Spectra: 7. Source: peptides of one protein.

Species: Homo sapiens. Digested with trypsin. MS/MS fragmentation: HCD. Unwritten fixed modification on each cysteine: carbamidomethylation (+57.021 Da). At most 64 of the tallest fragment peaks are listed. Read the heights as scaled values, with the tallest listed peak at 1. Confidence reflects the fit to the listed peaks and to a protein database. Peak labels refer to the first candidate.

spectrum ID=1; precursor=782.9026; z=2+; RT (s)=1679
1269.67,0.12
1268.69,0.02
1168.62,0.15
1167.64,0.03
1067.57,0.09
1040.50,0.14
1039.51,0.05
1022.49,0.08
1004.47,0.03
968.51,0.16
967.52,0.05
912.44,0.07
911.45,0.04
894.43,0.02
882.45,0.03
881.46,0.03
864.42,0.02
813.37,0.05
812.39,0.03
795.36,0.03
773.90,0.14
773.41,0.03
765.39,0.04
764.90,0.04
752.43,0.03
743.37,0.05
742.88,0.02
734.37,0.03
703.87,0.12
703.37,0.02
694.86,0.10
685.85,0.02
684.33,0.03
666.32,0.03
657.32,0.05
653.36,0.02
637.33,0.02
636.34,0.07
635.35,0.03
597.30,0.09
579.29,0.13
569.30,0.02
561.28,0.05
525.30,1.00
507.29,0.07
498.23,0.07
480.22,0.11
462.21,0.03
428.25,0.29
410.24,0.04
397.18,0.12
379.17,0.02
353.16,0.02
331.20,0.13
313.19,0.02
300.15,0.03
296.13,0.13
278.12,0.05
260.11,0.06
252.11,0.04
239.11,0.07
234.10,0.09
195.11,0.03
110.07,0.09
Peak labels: 331.20 y3, 428.25 y4, 525.30 y5, 653.36 y6, 752.43 y7, 968.51 y9, 1067.57 y10, 1168.62 y11, 1269.67 y12, 703.87 y13^2+, 296.13 b3, 498.23 b5, 597.30 b6, 684.33 b7, 813.37 b8, 912.44 b9, 1040.50 b10, 313.19 y3-18, 410.24 y4-18, 507.29 y5-18, 636.34 y6-17, 694.86 y13-18^2+, 278.12 b3-18, 379.17 b4-18, 480.22 b5-18, 579.29 b6-18, 795.36 b8-18, 894.43 b9-18, 1022.49 b10-18, 657.32 b13-18^2+, 569.30 a6, 773.90 precursor-18^2+, 195.11 PP internal, 239.11 TH internal, 110.07 immonium H
Peptide matches:
#1 GTHTTVSQ[Deamidated]VQPPPSK - 99%

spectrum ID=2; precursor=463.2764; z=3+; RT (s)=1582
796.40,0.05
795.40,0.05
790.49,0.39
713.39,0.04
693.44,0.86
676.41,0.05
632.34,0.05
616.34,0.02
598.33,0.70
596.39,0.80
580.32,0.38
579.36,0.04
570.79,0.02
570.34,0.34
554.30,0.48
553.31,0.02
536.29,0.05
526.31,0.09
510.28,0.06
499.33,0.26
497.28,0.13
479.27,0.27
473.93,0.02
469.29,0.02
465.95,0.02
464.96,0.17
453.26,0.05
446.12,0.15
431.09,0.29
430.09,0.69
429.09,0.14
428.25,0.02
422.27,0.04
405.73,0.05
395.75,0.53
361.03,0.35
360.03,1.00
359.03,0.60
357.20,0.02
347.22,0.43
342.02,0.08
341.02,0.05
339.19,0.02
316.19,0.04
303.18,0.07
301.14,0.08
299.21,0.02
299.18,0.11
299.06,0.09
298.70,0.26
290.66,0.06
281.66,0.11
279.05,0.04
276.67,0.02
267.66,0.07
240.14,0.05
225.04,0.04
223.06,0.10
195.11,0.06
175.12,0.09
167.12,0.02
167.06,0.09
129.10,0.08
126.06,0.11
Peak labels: 175.12 y1, 499.33 y4, 596.39 y5, 298.70 y5^2+, 693.44 y6, 347.22 y6^2+, 790.49 y7, 395.75 y7^2+, 299.18 b3, 497.28 b5, 598.33 b6, 579.36 y5-17, 676.41 y6-17, 479.27 b5-18, 240.14 b5-18^2+, 580.32 b6-18, 290.66 b6-18^2+, 339.19 b7-18^2+, 469.29 a5, 570.34 a6, 167.12 PP-28 internal, 195.11 PP internal, 422.27 PPVK internal
Peptide matches:
#1 RAAPTTPPPPVKR - 99%

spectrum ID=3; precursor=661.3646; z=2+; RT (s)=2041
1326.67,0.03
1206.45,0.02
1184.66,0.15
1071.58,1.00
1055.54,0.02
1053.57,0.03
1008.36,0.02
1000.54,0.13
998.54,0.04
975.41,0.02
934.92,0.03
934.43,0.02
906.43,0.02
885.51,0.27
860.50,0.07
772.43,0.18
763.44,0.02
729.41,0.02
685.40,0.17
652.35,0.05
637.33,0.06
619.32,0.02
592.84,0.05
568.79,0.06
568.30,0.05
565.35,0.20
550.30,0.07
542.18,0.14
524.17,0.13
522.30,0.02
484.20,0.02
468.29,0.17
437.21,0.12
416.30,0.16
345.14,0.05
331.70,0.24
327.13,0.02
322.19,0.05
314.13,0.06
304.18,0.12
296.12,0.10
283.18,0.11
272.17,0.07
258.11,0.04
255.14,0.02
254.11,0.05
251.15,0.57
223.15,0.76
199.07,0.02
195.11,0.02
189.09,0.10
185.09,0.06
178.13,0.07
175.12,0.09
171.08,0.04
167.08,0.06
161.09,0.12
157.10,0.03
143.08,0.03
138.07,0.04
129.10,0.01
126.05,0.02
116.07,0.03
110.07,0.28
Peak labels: 175.12 y1, 416.30 y3, 685.40 y6, 772.43 y7, 885.51 y8, 1000.54 y9, 1071.58 y10, 1184.66 y11, 592.84 y11^2+, 251.15 b2, 322.19 b3, 437.21 b4, 550.30 b5, 637.33 b6, 906.43 b9, 1053.57 y10-18, 304.18 b3-18, 619.32 b6-18, 223.15 a2, 522.30 a5, 652.35 precursor-18^2+, 157.10 SP-28 internal, 167.08 SP-18 internal, 185.09 SP internal, 110.07 immonium H
Peptide matches:
#1 HIADLSPGDKLR - 99%

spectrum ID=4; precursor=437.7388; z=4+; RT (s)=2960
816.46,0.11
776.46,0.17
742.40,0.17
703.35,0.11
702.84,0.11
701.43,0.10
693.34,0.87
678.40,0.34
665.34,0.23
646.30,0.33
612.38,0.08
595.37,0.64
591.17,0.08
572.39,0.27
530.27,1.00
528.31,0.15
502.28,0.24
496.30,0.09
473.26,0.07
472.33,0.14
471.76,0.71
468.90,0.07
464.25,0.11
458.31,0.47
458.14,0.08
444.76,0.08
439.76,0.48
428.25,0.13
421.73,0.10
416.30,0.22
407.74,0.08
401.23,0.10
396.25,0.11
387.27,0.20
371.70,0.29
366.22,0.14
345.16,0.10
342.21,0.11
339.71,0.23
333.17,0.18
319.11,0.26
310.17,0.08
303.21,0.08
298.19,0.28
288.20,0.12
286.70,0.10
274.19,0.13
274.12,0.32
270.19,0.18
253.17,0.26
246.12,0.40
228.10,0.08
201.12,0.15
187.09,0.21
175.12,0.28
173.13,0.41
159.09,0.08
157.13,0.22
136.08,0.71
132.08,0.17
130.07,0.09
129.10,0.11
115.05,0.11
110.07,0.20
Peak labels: 175.12 y1, 274.19 y2, 387.27 y3, 458.31 y4, 595.37 y5, 298.19 y5^2+, 742.40 y6, 371.70 y6^2+, 428.25 y7^2+, 471.76 y8^2+, 528.31 y9^2+, 270.19 b2, 401.23 b3, 201.12 b3^2+, 530.27 b4, 693.34 b5, 678.40 y6-64, 339.71 y6-64^2+, 396.25 y7-64^2+, 439.76 y8-64^2+, 253.17 b2-17, 502.28 a4, 665.34 a5, 110.07 immonium H, 136.08 immonium Y
Peptide matches:
#1 LRMEYLSLM[Oxidation]HAIVR - 99%

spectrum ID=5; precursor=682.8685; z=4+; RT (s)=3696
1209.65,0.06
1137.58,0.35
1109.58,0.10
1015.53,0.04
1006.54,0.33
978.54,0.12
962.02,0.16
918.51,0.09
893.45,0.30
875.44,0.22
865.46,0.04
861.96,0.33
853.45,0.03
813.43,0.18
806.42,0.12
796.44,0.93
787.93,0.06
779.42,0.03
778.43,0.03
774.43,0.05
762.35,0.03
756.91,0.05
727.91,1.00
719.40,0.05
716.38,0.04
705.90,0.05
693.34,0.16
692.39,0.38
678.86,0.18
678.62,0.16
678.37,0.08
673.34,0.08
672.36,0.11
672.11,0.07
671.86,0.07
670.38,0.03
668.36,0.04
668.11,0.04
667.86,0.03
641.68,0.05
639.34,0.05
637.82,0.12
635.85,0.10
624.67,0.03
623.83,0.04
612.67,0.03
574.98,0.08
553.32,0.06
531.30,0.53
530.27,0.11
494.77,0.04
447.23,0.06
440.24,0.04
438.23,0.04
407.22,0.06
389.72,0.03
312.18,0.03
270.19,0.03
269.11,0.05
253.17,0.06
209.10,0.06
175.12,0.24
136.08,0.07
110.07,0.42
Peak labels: 175.12 y1, 312.18 y2, 440.24 y3, 553.32 y4, 716.38 y5, 813.43 y6, 407.22 y6^2+, 1015.53 y8, 635.85 y10^2+, 692.39 y11^2+, 727.91 y12^2+, 796.44 y13^2+, 531.30 y13^3+, 861.96 y14^2+, 574.98 y14^3+, 918.51 y15^2+, 612.67 y15^3+, 962.02 y16^2+, 641.68 y16^3+, 270.19 b2, 530.27 b4, 693.34 b5, 806.42 b6, 893.45 b7, 447.23 b7^2+, 1006.54 b8, 1137.58 b9, 637.82 b10^2+, 673.34 b11^2+, 779.42 b13^2+, 719.40 y12-17^2+, 787.93 y13-17^2+, 853.45 y14-17^2+, 253.17 b2-17, 875.44 b7-18, 438.23 b7-18^2+, 494.77 b8-18^2+, 778.43 a6, 865.46 a7, 978.54 a8, 1109.58 a9, 678.37 precursor-18^4+, 678.62 precursor-17^4+, 209.10 HA internal, 269.11 MH internal, 110.07 immonium H, 136.08 immonium Y, 678.86 precursor-17^4+ M+1
Peptide matches:
#1 LRMEYLSLMHAIVRTTPYLQHR - 99%

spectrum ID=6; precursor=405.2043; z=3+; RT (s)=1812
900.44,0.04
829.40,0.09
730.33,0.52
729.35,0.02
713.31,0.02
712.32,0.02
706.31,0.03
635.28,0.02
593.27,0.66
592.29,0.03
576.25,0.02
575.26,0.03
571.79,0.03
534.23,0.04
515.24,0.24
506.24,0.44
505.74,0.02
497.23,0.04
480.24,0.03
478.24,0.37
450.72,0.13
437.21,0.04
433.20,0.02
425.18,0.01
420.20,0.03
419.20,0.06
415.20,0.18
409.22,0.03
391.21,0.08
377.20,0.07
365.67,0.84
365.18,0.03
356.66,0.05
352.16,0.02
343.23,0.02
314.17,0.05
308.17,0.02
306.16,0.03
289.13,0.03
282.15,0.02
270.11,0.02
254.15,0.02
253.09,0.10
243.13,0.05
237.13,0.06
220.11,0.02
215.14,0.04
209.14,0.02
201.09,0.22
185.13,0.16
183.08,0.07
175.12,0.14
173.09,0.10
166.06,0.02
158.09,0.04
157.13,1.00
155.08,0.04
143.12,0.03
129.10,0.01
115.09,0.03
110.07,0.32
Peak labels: 175.12 y1, 306.16 y2, 377.20 y3, 478.24 y4, 593.27 y5, 730.33 y6, 365.67 y6^2+, 829.40 y7, 415.20 y7^2+, 900.44 y8, 450.72 y8^2+, 515.24 y9^2+, 571.79 y10^2+, 185.13 b2, 314.17 b3, 419.20 b8^2+, 158.09 y1-17, 289.13 y2-17, 575.26 y5-18, 712.32 y6-18, 713.31 y6-17, 356.66 y6-18^2+, 506.24 y9-18^2+, 157.13 a2, 155.08 TA-18 internal, 173.09 TA internal, 183.08 EA-18 internal, 201.09 EA internal, 209.14 VH-28 internal, 215.14 IE-28 internal, 237.13 VH internal, 243.13 IE internal, 253.09 HN[Deamidated] internal, 308.17 AVH internal, 352.16 VHN[Deamidated] internal, 425.18 HN[Deamidated]TA internal, 437.21 EAVH internal, 110.07 immonium H
Peptide matches:
#1 AIEAVHN[Deamidated]TAMR - 99%

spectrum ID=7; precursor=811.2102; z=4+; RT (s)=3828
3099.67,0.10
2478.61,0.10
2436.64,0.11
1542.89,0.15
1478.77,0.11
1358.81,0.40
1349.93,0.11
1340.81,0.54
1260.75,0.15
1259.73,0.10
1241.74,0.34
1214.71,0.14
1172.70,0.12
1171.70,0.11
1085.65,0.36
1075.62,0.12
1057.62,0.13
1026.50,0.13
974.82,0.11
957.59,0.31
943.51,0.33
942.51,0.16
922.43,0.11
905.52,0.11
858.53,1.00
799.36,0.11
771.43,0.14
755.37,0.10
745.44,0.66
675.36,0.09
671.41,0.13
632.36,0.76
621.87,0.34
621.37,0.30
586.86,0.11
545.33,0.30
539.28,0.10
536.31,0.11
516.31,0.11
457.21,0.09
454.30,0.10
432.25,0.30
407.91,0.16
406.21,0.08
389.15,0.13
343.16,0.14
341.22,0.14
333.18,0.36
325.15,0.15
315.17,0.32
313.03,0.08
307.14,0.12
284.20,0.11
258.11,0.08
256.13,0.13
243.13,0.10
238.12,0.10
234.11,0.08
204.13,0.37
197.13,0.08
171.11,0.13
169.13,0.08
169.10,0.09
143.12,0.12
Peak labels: 204.13 y2, 333.18 y3, 432.25 y4, 545.33 y5, 632.36 y6, 745.44 y7, 858.53 y8, 957.59 y9, 1085.65 y10, 1214.71 y11, 771.43 y14^2+, 942.51 y18^2+, 171.11 b2, 284.20 b3, 341.22 b4, 454.30 b5, 1172.70 b12, 586.86 b12^2+, 1259.73 b13, 1358.81 b14, 315.17 y3-18, 1241.74 b13-18, 621.37 b13-18^2+, 621.87 b13-17^2+, 1340.81 b14-18, 143.12 a2, 169.10 PA internal, 169.13 VP-28 internal, 197.13 VP internal, 238.12 PAS-18 internal, 256.13 PAS internal, 258.11 EQ internal, 343.16 PASS internal, 389.15 MEQ internal, 457.21 PVME internal, 539.28 PASSPV internal, 1260.75 b13 M+1
Peptide matches:
#1 VAIGIIVGHIQASVPASSPVMEQVLLSLVEGK - 99%

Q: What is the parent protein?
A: NCK-interacting protein with SH3 domain (NCKIPSD, Q9NZQ3).

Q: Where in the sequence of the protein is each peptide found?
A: AIEAVHNTAMR (70-80), RAAPTTPPPPVKR (176-188), GTHTTVSQVQPPPSK (250-264), VAIGIIVGHIQASVPASSPVMEQVLLSLVEGK (333-364), HIADLSPGDKLR (646-657), LRMEYLSLMHAIVR (656-669), LRMEYLSLMHAIVRTTPYLQHR (656-677).

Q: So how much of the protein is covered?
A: 103 of 722 residues; coverage 14%.